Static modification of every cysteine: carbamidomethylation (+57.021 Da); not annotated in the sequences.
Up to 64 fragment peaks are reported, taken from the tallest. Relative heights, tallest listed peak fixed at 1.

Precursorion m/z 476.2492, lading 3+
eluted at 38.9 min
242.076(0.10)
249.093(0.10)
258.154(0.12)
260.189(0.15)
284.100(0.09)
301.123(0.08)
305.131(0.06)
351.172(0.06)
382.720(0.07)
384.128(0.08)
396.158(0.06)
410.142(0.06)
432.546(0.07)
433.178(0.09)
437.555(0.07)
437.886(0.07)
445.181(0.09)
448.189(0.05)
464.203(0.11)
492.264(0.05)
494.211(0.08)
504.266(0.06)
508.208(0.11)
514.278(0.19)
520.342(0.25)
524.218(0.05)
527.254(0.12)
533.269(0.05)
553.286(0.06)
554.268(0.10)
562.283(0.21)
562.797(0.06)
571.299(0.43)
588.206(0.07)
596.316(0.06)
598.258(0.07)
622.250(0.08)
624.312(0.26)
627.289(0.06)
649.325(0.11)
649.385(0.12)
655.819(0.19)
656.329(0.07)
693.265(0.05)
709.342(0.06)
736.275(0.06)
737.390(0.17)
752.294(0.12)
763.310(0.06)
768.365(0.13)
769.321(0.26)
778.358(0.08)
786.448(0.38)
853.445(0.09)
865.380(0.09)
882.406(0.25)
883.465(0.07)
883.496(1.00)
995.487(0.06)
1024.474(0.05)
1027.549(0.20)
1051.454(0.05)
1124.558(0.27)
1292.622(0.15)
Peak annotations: 883.496 = y7 | 571.299 = y10^2 | 786.448 = y6 | 1124.558 = y10-17 | 624.312 = internal PHEFL | 520.342 = y4 | 1027.549 = y9 | 655.819 = y11-17^2 | 514.278 = y9^2 | 737.390 = internal PHEFLI | 649.385 = y5 | 527.254 = internal HEFL | 258.154 = a2 | 445.181 = internal WNGS | 778.358 = b7
Best hit: VWNGSPHEFLIK 0.99
PTMs: none | Molecular formula: C68H99N17O17 | Error: -10.3 ppm | Share of listed intensity explained: 47% | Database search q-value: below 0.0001 | Neutral mass: 1425.726 Da

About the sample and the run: Protease used: trypsin.